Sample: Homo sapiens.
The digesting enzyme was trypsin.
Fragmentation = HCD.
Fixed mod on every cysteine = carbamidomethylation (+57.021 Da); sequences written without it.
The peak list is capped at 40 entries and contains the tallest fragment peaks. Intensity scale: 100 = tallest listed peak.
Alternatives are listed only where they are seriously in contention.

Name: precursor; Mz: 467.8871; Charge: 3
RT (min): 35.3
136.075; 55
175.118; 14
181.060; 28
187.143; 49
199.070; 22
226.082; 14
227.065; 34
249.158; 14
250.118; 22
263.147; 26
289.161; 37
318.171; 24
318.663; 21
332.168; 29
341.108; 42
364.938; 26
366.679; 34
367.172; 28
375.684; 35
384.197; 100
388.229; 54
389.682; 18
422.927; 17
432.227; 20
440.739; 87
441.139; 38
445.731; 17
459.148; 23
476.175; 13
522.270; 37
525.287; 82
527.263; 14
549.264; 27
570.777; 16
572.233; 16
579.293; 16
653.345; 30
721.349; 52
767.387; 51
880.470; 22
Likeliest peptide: EN(deam)NYLNQHVNR
Est. probability: 0.60
Not ruled out: ENN(deam)YLNQHVNR, probability 0.35
Positional isomers that this scan does not fully resolve.
Protein: Nucleolar and spindle-associated protein 1 (NUSAP1, Q9BXS6); Organism: Homo sapiens; Measured neutral mass: 1400.639 Da
Assigned peaks for the leading candidate: 136.075 imm. Y, 175.118 y(1), 227.065 b(2)-H2O, 263.147 y(4)++, 289.161 y(2), 318.663 y(5)-NH3++, 341.108 b(3)-H2O, 375.684 y(6)-NH3++, 384.197 y(6)++, 388.229 y(3), 432.227 y(7)-NH3++, 440.739 y(7)++, 522.270 y(8)++, 525.287 y(4), 570.777 y(9)-NH3++, 579.293 y(9)++, 653.345 y(5), 767.387 y(6), 880.470 y(7)